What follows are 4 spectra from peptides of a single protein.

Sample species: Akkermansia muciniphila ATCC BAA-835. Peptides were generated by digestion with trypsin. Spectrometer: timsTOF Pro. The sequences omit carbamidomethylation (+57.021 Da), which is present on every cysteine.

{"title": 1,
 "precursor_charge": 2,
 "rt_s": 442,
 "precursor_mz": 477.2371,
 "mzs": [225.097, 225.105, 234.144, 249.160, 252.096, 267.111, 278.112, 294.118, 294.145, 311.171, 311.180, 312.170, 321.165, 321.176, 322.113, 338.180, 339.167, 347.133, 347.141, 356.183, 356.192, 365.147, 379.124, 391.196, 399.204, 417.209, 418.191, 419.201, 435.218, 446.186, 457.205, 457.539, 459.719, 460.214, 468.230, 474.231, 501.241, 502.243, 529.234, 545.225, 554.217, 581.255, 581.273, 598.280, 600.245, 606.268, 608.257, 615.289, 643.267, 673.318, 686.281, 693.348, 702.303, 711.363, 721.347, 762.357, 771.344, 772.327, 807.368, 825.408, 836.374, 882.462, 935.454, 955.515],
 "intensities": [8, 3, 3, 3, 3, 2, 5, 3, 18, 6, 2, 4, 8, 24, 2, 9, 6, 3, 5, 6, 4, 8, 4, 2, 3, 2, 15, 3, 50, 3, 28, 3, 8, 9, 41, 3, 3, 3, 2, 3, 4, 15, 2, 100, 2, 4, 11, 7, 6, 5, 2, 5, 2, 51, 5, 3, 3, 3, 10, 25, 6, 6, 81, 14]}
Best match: QNLYNSSK
Reliability: confident
Annotation: 225.097 [b2-H2O], 234.144 [y2], 278.112 [int(YN)], 321.176 [y3], 338.180 [b3-H2O], 339.167 [b3-NH3], 347.133 [int(YNS-H2O)], 356.183 [y6++], 356.192 [b3], 365.147 [int(YNS)], 391.196 [int(NLY)], 417.209 [y4-H2O], 418.191 [y4-NH3], 435.218 [y4], 468.230 [p-H2O++], 501.241 [b4-H2O], 581.255 [y5-NH3], 598.280 [y5], 615.289 [b5-H2O], 693.348 [y6-H2O], 711.363 [y6], 807.368 [b7], 825.408 [y7]

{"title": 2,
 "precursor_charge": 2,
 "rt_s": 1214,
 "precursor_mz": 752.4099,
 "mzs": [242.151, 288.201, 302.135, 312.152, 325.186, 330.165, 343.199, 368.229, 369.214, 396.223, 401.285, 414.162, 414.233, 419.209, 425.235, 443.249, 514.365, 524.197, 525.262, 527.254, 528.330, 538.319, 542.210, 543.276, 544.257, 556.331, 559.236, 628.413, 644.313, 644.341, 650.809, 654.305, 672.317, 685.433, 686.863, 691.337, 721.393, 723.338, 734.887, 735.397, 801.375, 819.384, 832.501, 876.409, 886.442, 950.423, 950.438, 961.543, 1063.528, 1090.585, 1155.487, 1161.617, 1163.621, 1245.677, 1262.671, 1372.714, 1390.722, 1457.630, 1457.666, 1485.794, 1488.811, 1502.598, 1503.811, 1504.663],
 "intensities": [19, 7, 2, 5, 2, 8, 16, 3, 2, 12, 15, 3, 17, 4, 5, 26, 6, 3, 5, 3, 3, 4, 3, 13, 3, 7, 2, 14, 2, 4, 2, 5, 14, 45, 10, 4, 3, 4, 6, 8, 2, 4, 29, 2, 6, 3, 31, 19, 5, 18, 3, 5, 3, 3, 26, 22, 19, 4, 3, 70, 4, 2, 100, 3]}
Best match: LQTAEEFGNIIIR
Reliability: confident
Annotation: 242.151 [b2], 288.201 [y2], 302.135 [int(TAE)], 325.186 [b3-H2O], 343.199 [b3], 396.223 [b4-H2O], 401.285 [y3], 414.233 [b4], 514.365 [y4], 525.262 [b5-H2O], 543.276 [b5], 628.413 [y5], 654.305 [b6-H2O], 672.317 [b6], 685.433 [y6], 686.863 [y12-H2O++], 801.375 [b7-H2O], 819.384 [b7], 832.501 [y7], 876.409 [b8], 961.543 [y8], 1090.585 [y9], 1161.617 [y10], 1262.671 [y11], 1372.714 [y12-H2O], 1390.722 [y12], 1503.811 [p]
Probable co-eluting peptide: DTILLPETGFPM(+15.99)R, 2+, precursor 753.38. Ions: 330.165 [b3], 419.209 [y3], 443.249 [b4], 556.331 [b5], 950.438 [y8]

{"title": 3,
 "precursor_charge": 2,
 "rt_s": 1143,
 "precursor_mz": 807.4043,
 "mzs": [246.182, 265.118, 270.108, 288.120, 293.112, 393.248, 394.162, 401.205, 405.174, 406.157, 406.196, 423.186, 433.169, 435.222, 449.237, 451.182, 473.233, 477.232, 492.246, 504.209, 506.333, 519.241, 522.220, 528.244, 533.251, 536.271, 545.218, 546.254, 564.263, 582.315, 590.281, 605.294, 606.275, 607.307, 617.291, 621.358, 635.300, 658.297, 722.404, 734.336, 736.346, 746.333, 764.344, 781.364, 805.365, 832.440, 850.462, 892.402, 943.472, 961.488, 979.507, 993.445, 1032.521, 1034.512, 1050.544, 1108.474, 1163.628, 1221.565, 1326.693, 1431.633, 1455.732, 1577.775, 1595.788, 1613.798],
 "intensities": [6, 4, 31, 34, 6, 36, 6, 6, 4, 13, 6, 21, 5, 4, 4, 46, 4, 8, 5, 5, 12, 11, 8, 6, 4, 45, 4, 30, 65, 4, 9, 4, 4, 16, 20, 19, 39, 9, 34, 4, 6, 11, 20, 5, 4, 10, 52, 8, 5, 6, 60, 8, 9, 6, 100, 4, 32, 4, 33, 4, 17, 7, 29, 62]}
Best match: GTEYLAEQTDIFVK
Reliability: confident
Annotation: 246.182 [y2], 265.118 [int(EY-CO)], 270.108 [b3-H2O], 288.120 [b3], 293.112 [int(EY)], 393.248 [y3], 394.162 [int(TEY)], 406.196 [int(EYL)], 423.186 [a4], 433.169 [b4-H2O], 451.182 [b4], 477.232 [int(EYLA)], 506.333 [y4], 536.271 [a5], 546.254 [b5-H2O], 564.263 [b5], 582.315 [y10++], 607.307 [a6], 617.291 [b6-H2O], 621.358 [y5], 635.300 [b6], 722.404 [y6], 736.346 [a7], 746.333 [b7-H2O], 764.344 [b7], 850.462 [y7], 892.402 [b8], 961.488 [y8-H2O], 979.507 [y8], 993.445 [b9], 1032.521 [y9-H2O], 1050.544 [y9], 1108.474 [b10], 1163.628 [y10], 1221.565 [b11], 1326.693 [y11], 1455.732 [y12], 1613.798 [p]

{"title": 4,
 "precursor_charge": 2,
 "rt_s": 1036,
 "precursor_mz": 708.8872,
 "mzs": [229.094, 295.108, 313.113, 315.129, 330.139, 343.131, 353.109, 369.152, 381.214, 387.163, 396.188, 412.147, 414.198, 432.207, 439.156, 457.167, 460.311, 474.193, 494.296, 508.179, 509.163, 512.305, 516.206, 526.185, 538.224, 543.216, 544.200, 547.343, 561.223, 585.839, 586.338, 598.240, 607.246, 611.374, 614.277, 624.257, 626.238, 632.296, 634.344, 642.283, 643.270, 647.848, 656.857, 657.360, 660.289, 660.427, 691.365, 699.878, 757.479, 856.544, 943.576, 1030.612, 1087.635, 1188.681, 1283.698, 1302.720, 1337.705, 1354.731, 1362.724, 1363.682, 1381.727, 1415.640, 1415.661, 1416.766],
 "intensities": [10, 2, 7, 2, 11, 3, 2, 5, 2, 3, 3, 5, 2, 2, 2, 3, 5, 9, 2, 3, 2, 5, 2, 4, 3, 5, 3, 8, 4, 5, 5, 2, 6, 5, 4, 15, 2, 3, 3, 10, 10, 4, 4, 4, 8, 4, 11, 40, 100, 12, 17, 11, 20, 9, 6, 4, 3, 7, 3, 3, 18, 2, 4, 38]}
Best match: NNTGSSVPLSTLVK
Reliability: confident
Annotation: 229.094 [b2], 313.113 [b3-NH3], 330.139 [b3], 369.152 [b4-H2O], 387.163 [b4], 457.167 [b5-NH3], 460.311 [y4], 474.193 [b5], 512.305 [int(PLSTL)], 543.216 [b6-H2O], 544.200 [b6-NH3], 547.343 [y5], 561.223 [b6], 585.839 [y12-H2O++], 586.338 [y12-H2O++ isotope], 611.374 [int(PLSTLV)], 632.296 [a7], 642.283 [b7-H2O], 643.270 [b7-NH3], 660.289 [b7], 660.427 [y6], 699.878 [p-H2O++], 757.479 [y7], 856.544 [y8], 943.576 [y9], 1030.612 [y10], 1087.635 [y11], 1188.681 [y12], 1302.720 [y13], 1416.766 [p]

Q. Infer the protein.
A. Transporter, hydrophobe/amphiphile efflux-1 (HAE1) family (Amuc_2042, B2UP81).

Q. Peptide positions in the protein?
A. LQTAEEFGNIIIR (241-253), GTEYLAEQTDIFVK (690-703), NNTGSSVPLSTLVK (796-809), QNLYNSSK (822-829).

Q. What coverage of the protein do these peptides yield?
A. They account for 49 of the protein's 1071 residues (5%).